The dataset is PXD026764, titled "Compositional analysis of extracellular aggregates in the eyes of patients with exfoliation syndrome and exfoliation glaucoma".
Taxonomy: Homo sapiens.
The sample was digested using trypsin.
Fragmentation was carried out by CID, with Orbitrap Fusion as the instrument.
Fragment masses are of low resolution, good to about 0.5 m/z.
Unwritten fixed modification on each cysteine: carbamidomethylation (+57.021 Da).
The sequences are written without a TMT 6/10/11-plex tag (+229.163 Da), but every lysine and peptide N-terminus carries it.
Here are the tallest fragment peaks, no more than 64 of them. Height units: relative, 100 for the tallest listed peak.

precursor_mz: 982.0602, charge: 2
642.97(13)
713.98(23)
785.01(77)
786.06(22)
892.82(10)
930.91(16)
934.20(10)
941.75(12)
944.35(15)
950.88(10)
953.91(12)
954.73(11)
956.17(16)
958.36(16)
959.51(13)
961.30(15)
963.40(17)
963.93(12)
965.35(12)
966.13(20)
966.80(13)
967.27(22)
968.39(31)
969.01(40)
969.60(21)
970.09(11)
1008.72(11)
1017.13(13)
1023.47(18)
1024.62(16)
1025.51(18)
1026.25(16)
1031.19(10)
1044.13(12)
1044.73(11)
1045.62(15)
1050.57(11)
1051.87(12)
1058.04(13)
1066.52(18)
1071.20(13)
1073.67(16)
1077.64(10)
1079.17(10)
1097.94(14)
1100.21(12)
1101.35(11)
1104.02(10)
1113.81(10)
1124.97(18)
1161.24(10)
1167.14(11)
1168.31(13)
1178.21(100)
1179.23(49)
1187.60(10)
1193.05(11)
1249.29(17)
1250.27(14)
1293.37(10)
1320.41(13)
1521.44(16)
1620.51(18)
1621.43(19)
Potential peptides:
1. IVGGSAAPPGAWPWLVR, good, 90%
Bond coverage: 6 of 16 | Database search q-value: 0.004 | Observed mass: 1962.106 Da | Order not shown by the fragments: G3-S5, P8-W12, P13-R17
Annotation: [(1178.21, "y10"), (1249.29, "y11"), (1320.41, "y12"), (1521.44, "y15"), (1620.51, "y16"), (642.97, "b5"), (713.98, "b6"), (785.01, "b7"), (1293.37, "b12"), (1161.24, "y10-NH3"), (961.30, "b9-H2O"), (786.06, "b7 isotope"), (1179.23, "y10 isotope"), (1250.27, "y11 isotope"), (1621.43, "y16 isotope")]